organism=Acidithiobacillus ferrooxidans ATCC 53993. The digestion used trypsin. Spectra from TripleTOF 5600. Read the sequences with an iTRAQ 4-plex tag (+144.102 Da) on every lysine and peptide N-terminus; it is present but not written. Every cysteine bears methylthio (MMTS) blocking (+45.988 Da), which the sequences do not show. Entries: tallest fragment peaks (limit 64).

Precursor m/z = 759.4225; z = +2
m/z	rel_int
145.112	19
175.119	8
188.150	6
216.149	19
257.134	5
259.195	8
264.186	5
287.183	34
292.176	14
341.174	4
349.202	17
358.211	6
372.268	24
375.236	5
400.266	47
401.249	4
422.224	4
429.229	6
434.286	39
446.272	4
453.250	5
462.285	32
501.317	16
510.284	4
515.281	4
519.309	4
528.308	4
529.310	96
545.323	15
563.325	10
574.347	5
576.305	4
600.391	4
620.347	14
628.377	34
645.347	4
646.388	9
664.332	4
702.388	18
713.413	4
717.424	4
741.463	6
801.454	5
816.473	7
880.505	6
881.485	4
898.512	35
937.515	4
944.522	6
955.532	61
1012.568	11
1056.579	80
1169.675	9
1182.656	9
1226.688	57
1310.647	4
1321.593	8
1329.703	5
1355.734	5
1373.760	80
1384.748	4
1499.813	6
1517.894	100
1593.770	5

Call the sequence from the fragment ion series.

The precursor at m/z 759.4225 with charge 2+ has a neutral mass of 1516.830 Da.

Start at 19.018 (water plus a proton) and follow the y series from the C-terminus:
y1 175.119: +156.101 = R
y3 375.236: +200.117 = tentatively L/I + S, or T + V, order unknown
y4 446.272: +71.036 = A
y(n) 702.388: +256.116 = tentatively Q + Q
y(n) 801.454: +99.066 = V
y(n) 898.512: +97.058 = P
y(n) 955.532: +57.020 = G
y(n) 1056.579: +101.047 = T
y(n) 1169.675: +113.096 = L/I
y(n) 1226.688: +57.013 = G
Gap from the last y ion to MH+: 291.15 = F with the terminal +144.10

b ladder (N-terminus first), start = proton (1.007):
b1 292.176: +291.169 = F with the terminal +144.10
b2 349.202: +57.026 = G
b3 462.285: +113.083 = L/I
b4 563.325: +101.040 = T
b5 620.347: +57.022 = G
b7 816.473: +196.126 = tentatively P + V, order unknown
b(n) 944.522: +128.049 = tentatively Q, or A + G, order unknown

Across the two ladders, b 944.522 to the complement of y 446.272: 128.05 = Q

From these steps alone: FGLTGPV[gap 128.049]QA[gap 200.117]R. Read L as L or I.

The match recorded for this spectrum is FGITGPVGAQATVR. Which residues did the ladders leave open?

128.049 = GA (calculated 128.059)
200.117 = TV (calculated 200.116)
Its calculated mass is 1516.848 Da, and the precursor gives 1516.830.

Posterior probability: 99%
Labelled peaks: y1 = 175.119 | y3 = 375.236 | y4 = 446.272 | y7 = 702.388 | y8 = 801.454 | y9 = 898.512 | y10 = 955.532 | y11 = 1056.579 | y12 = 1169.675 | y13 = 1226.688 | b1 = 292.176 | b2 = 349.202 | b3 = 462.285 | b4 = 563.325 | b5 = 620.347 | b7 = 816.473 | b9 = 944.522 | y3-NH3 = 358.211 | y9-H2O = 880.505 | y9-NH3 = 881.485 | y10-H2O = 937.515 | b4-H2O = 545.323 | a1 = 264.186 | a3 = 434.286